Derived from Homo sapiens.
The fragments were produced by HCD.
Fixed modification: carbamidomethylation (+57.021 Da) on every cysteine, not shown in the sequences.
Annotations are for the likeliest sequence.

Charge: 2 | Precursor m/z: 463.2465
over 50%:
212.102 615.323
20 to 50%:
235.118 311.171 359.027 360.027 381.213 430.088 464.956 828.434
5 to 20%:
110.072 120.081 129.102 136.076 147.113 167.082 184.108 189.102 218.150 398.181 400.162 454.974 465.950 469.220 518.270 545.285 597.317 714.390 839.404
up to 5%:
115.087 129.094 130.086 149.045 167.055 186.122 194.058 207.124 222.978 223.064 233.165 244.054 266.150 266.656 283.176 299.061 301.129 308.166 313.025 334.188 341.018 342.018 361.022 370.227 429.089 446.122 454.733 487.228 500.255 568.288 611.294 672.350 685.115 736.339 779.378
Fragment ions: 147.113 = y1 +K, 218.150 = y2 +A, 381.213 = y3 +Y, 518.270 = y4 +H, 615.323 = y5 +P, 308.166 = y5(2+), 714.390 = y6 +V, 828.434 = y7 +N, 212.102 = b2 +PN, 311.171 = b3 +V, 545.285 = b5 +PH, 779.378 = b7 +YA, 129.102 = y1-18, 130.086 = y1-17, 184.108 = a2, 283.176 = a3, 454.733 = parent-17(2+), 207.124 = int PH-28, 235.118 = int PH, 301.129 = int HY, 334.188 = int VPH, 398.181 = int PHY, 469.220 = int PHYA, 110.072 = immonium H, 136.076 = immonium Y
Candidates, best first: {"PNVPHYAK": "99%"}
Modifications: none; Elemental formula: C43H64N12O11; Theoretical neutral mass: 924.4818 Da; Bonds covered: 7 of 7; Protein match: Methionine aminopeptidase 1 (METAP1, P53582); Protein's organism: Homo sapiens; Neutral mass: 924.478 Da; Order not shown by the fragments: none